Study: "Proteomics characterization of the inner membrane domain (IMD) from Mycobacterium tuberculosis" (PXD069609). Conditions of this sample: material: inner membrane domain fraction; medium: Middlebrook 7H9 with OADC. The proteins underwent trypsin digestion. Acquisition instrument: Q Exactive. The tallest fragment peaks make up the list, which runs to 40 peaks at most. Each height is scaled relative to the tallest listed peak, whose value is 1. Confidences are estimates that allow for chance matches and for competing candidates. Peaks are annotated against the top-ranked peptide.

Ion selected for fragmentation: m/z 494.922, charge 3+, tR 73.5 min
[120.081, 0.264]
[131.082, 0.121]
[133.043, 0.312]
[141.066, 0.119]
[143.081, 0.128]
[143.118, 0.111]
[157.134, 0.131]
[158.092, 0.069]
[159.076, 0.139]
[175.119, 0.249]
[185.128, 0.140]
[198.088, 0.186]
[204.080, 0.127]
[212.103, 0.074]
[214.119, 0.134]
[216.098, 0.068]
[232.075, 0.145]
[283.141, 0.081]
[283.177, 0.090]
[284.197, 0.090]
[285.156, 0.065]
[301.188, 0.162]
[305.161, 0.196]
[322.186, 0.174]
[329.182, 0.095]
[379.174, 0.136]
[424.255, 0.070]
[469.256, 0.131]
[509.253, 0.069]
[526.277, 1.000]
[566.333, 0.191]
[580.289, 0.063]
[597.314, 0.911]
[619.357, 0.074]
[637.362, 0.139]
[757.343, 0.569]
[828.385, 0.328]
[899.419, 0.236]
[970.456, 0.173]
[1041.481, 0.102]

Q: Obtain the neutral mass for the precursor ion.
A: In daltons, 1481.744, from (m/z − 1.00728) × 3.

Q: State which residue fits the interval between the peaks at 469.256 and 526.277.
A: The residue matching the gap of 57.021 is glycine (G), residue mass 57.021.

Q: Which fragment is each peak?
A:
120.08,Imm-F
131.08,a2
133.04,Imm-C(cam)
141.07,b2-H2O
143.08,internal AA
157.13,internal LA-CO
158.09,y1-NH3
159.08,b2
175.12,y1
185.13,internal LA
198.09,b3-H2O
204.08,internal AC[+57.0215]-CO
214.12,internal AAA
216.10,b3
232.08,internal AC[+57.0215]
284.20,internal GLL
285.16,internal AAAA
301.19,a4
305.16,y2-NH3
322.19,y2
329.18,b4
379.17,y6(2+)
424.26,b5-H2O
469.26,y3
509.25,y4-NH3
526.28,y4
566.33,b7-H2O
580.29,y5-NH3
597.31,y5
637.36,b8-H2O
757.34,y6
828.39,y7
899.42,y8
970.46,y9

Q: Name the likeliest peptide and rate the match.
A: GTGLLAAAAC[+57.0215]AGFFR - secure, 99%

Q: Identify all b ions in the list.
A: b2, b3 and b4.

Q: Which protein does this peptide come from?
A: Phosphatidylserine decarboxylase proenzyme (psd, P9WHQ5), residues 50 to 64.

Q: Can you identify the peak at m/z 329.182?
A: The peak at m/z 329.182 is assigned to b4, which represents the first 4 residues (GTGL), charge 1+.